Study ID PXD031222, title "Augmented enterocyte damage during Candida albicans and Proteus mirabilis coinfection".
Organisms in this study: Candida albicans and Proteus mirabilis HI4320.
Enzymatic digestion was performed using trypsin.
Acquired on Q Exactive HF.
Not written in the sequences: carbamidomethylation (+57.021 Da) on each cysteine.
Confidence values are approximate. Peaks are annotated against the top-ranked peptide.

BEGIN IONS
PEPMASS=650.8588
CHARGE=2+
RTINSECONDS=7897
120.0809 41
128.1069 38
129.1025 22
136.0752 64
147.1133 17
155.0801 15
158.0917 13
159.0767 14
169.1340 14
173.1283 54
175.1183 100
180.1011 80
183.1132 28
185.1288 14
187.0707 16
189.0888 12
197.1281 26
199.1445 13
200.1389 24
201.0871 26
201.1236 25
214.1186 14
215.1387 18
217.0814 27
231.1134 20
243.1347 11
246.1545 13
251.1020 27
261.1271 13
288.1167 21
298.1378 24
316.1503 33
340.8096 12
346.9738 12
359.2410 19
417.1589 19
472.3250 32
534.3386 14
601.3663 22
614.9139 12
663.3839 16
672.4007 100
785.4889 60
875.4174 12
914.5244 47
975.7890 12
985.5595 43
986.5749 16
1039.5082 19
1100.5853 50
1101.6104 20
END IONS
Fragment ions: y1 (175.1183) | y2 (246.1545) | y3 (359.2410) | y4 (472.3250) | y5 (601.3663) | y6 (672.4007) | y7 (785.4889) | y8 (914.5244) | y9 (985.5595) | y10 (1100.5853) | b2 (201.1236) | b3 (316.1503) | y1-17 (158.0917) | b2-18 (183.1132) | b3-18 (298.1378) | a2 (173.1283) | internal-DA-28 (159.0767) | internal-IA (185.1288) | internal-DA (187.0707) | internal-AE (201.0871) | internal-EI-28 (215.1387) | internal-TD (217.0814) | internal-EI (243.1347) | internal-TDA (288.1167) | internal-TDAE (417.1589)
Candidate peptides:
1. VTDAEIAEILAR (0.99)
Modifications: none | Molecular formula: C56H97N15O20 | Theoretical neutral mass: 1299.7034 Da | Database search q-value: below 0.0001 | Species: Proteus mirabilis | Residues the ladder does not order: V1-T2